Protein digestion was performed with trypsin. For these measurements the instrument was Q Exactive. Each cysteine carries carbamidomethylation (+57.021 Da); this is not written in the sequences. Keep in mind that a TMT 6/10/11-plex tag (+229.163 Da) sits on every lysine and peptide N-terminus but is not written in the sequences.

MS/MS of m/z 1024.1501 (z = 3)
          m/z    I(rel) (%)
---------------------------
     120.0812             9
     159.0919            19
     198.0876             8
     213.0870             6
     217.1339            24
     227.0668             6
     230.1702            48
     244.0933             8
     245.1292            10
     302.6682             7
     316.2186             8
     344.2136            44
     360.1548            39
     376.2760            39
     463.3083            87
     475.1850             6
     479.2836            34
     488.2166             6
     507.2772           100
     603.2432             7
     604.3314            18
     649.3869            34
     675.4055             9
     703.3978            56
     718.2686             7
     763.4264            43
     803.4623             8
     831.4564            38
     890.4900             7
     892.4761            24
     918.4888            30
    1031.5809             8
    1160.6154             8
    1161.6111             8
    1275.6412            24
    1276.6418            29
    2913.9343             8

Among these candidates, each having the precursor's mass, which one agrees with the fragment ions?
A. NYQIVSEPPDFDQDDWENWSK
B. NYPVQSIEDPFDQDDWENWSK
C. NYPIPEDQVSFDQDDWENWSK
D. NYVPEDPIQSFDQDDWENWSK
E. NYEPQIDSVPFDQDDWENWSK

Best fit: B

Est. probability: 0.99
Fragment annotation: 376.2760 [y1]; 463.3083 [y2]; 649.3869 [y3]; 763.4264 [y4]; 892.4761 [y5]; 344.2136 [b1]; 507.2772 [b2]; 604.3314 [b3]; 703.3978 [b4]; 831.4564 [b5]; 918.4888 [b6]; 1031.5809 [b7]; 1160.6154 [b8]; 1275.6412 [b9]; 316.2186 [a1]; 479.2836 [a2]; 675.4055 [a4]; 803.4623 [a5]; 890.4900 [a6]; 213.0870 [internal DP]; 217.1339 [internal PF-CO]; 244.0933 [internal DQ]; 245.1292 [internal PF]; 360.1548 [internal DPF]; 475.1850 [internal DPFD]; 488.2166 [internal PFDQ]; 603.2432 [internal PFDQD]; 718.2686 [internal PFDQDD]; 120.0812 [immonium F]; 159.0919 [immonium W]; 230.1702 [tag ion]; 1161.6111 [b8 isotope]; 1276.6418 [b9 isotope]